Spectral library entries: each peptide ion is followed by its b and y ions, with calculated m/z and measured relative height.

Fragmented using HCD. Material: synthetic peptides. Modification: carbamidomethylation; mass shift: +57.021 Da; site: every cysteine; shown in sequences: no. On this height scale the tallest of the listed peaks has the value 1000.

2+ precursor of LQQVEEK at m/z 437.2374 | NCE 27
147.113 ... 97 = y1
242.150 ... 559 = b2
276.155 ... 204 = y2
370.208 ... 81 = b3
380.695 ... 96 = y6 2+
405.198 ... 154 = y3
469.277 ... 19 = b4
504.266 ... 260 = y4
598.320 ... 15 = b5
632.325 ... 1000 = y5
760.384 ... 351 = y6

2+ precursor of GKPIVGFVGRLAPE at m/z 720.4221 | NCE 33
148.060 ... 20 = y1
186.124 ... 288 = b2
245.113 ... 595 = y2
283.176 ... 59 = b3
316.150 ... 42 = y3
396.261 ... 67 = b4
399.747 ... 3 = b8 2+
495.329 ... 75 = b5
506.309 ... 35 = b10 2+
522.795 ... 5 = y10 2+
552.350 ... 15 = b6
562.851 ... 9 = b11 2+
585.336 ... 22 = y5
598.369 ... 44 = b12 2+
627.864 ... 148 = y12 2+
642.357 ... 198 = y6
646.896 ... 4 = b13 2+
691.911 ... 14 = y13 2+
699.419 ... 10 = b7
741.425 ... 173 = y7
798.487 ... 13 = b8
888.494 ... 171 = y8
945.515 ... 1000 = y9
1011.610 ... 85 = b10
1044.584 ... 862 = y10
1124.694 ... 14 = b11
1157.668 ... 152 = y11
1195.731 ... 81 = b12
1254.720 ... 390 = y12

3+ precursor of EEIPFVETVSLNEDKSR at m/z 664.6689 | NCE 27
175.119 ... 12 = y1
195.627 ... 3 = y3 2+
259.092 ... 350 = b2
262.151 ... 10 = y2
372.177 ... 56 = b3
374.683 ... 4 = y6 2+
390.246 ... 25 = y3
431.225 ... 3 = y7 2+
474.741 ... 20 = y8 2+
505.273 ... 15 = y4
524.275 ... 17 = y9 2+
574.799 ... 40 = y10 2+
634.315 ... 11 = y5
639.320 ... 120 = y11 2+
688.854 ... 219 = y12 2+
748.358 ... 40 = y6
762.389 ... 136 = y13 2+
810.915 ... 1000 = y14 2+
861.442 ... 20 = y7
867.457 ... 74 = y15 2+
931.978 ... 6 = y16 2+
948.474 ... 95 = y8
1047.543 ... 29 = y9
1148.591 ... 33 = y10
1277.633 ... 29 = y11
1376.702 ... 18 = y12

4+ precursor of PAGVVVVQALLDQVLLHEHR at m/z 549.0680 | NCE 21
175.119 ... 13 = y1
325.187 ... 75 = b4
346.185 ... 20 = y5 2+
402.727 ... 16 = y6 2+
420.567 ... 27 = y10 3+
424.255 ... 218 = b5
452.262 ... 18 = y7 2+
458.261 ... 97 = y11 3+
481.940 ... 64 = y12 3+
516.291 ... 58 = y8 2+
523.324 ... 820 = b6
524.627 ... 187 = y13 3+
557.649 ... 172 = y14 3+
573.804 ... 422 = y9 2+
622.392 ... 206 = b7
630.346 ... 898 = y10 2+
686.888 ... 673 = y11 2+
722.407 ... 1000 = y12 2+
750.451 ... 139 = b8
786.436 ... 636 = y13 2+
821.488 ... 188 = b9
835.970 ... 74 = y14 2+
934.572 ... 59 = b10

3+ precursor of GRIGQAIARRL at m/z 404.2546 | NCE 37
132.102 ... 133 = y1
214.130 ... 142 = b2
256.651 ... 50 = b5 2+
258.174 ... 51 = y4 2+
288.203 ... 76 = y2
292.169 ... 43 = b6 2+
384.230 ... 221 = b8 2+
384.235 ... 221 = b4
414.264 ... 47 = y7 2+
442.775 ... 1000 = y8 2+
462.280 ... 56 = b9 2+
499.317 ... 692 = y9 2+
512.294 ... 498 = b5
515.341 ... 42 = y4
583.331 ... 549 = b6
696.415 ... 55 = b7

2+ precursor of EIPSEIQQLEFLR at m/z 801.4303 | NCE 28
175.119 ... 63 = y1
243.134 ... 62 = b2
288.203 ... 36 = y2
427.219 ... 103 = b4
435.271 ... 86 = y3
467.261 ... 6 = y7 2+
523.803 ... 7 = y8 2+
556.261 ... 17 = b5
564.314 ... 103 = y4
631.841 ... 9 = y10 2+
669.345 ... 5 = b6
677.398 ... 95 = y5
680.367 ... 1000 = y11 2+
736.909 ... 7 = y12 2+
797.404 ... 12 = b7
805.457 ... 159 = y6
925.463 ... 27 = b8
933.515 ... 292 = y7
1046.599 ... 177 = y8
1175.642 ... 96 = y9
1262.674 ... 129 = y10
1359.727 ... 259 = y11

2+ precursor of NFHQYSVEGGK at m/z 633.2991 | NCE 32
147.113 ... 140 = y1
204.134 ... 146 = y2
261.156 ... 532 = y3
262.119 ... 40 = b2
390.198 ... 208 = y4
399.178 ... 321 = b3
434.214 ... 9 = y8 2+
489.267 ... 78 = y5
502.743 ... 1000 = y9 2+
527.236 ... 172 = b4
576.299 ... 315 = y6
690.299 ... 75 = b5
739.362 ... 483 = y7
777.331 ... 54 = b6
867.421 ... 466 = y8
876.400 ... 43 = b7
1004.480 ... 288 = y9
1062.464 ... 16 = b9
1119.485 ... 16 = b10

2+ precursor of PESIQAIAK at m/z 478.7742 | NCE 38
147.113 ... 28 = y1
227.103 ... 308 = b2
427.219 ... 78 = b4
730.446 ... 1000 = y7
859.488 ... 955 = y8

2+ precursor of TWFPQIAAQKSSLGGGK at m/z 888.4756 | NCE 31
147.113 ... 195 = y1
204.134 ... 52 = y2
261.156 ... 193 = y3
288.134 ... 1000 = b2
318.177 ... 165 = y4
431.261 ... 60 = y5
435.203 ... 94 = b3
518.293 ... 64 = y6
605.325 ... 153 = y7
622.852 ... 41 = y13 2+
671.378 ... 292 = y14 2+
733.420 ... 147 = y8
744.912 ... 90 = y15 2+
844.435 ... 86 = b7
861.479 ... 76 = y9
915.472 ... 36 = b8
932.516 ... 160 = y10
1003.553 ... 280 = y11
1116.637 ... 177 = y12
1341.749 ... 191 = y14
1488.817 ... 69 = y15

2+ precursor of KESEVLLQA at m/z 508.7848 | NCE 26
218.114 ... 305 = y2
258.145 ... 21 = b2
287.148 ... 5 = b5 2+
331.198 ... 72 = y3
343.690 ... 95 = b6 2+
345.177 ... 11 = b3
400.232 ... 139 = b7 2+
444.282 ... 21 = y4
464.261 ... 19 = b8 2+
474.219 ... 36 = b4
573.288 ... 280 = b5
686.372 ... 1000 = b6
799.456 ... 556 = b7
927.515 ... 37 = b8

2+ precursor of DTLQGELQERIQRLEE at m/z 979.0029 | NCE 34
148.060 ... 18 = y1
217.082 ... 160 = b2
277.103 ... 13 = y2
330.166 ... 56 = b3
390.187 ... 13 = y3
458.225 ... 32 = b4
515.246 ... 33 = b5
536.791 ... 18 = y8 2+
546.288 ... 57 = y4
600.820 ... 29 = y9 2+
644.289 ... 48 = b6
657.362 ... 222 = y10 2+
674.347 ... 70 = y5
721.884 ... 17 = y11 2+
750.394 ... 68 = y12 2+
757.373 ... 12 = b7
784.413 ... 145 = b13 2+
787.431 ... 78 = y6
814.424 ... 49 = y13 2+
840.955 ... 31 = b14 2+
870.966 ... 56 = y14 2+
885.431 ... 11 = b8
905.476 ... 248 = b15 2+
921.489 ... 1000 = y15 2+
943.532 ... 72 = y7
1014.474 ... 12 = b9
1170.575 ... 30 = b10
1283.659 ... 11 = b11
1411.718 ... 10 = b12

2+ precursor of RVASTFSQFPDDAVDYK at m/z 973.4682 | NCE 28
147.113 ... 189 = y1
310.176 ... 1000 = y2
327.214 ... 37 = b3
425.203 ... 372 = y3
439.230 ... 19 = b8 2+
512.764 ... 26 = b9 2+
515.294 ... 35 = b5
524.271 ... 107 = y4
595.309 ... 267 = y5
662.362 ... 113 = b6
676.318 ... 51 = b12 2+
710.336 ... 173 = y6
711.836 ... 81 = b13 2+
749.394 ... 53 = b7
825.362 ... 29 = y7
877.453 ... 306 = b8
922.415 ... 382 = y8
1024.521 ... 658 = b9
1069.484 ... 80 = y9
1236.601 ... 234 = b11
1284.574 ... 40 = y11
1351.628 ... 357 = b12
1422.665 ... 180 = b13
1521.733 ... 219 = b14
1619.722 ... 51 = y14
1636.760 ... 653 = b15
1799.823 ... 66 = b16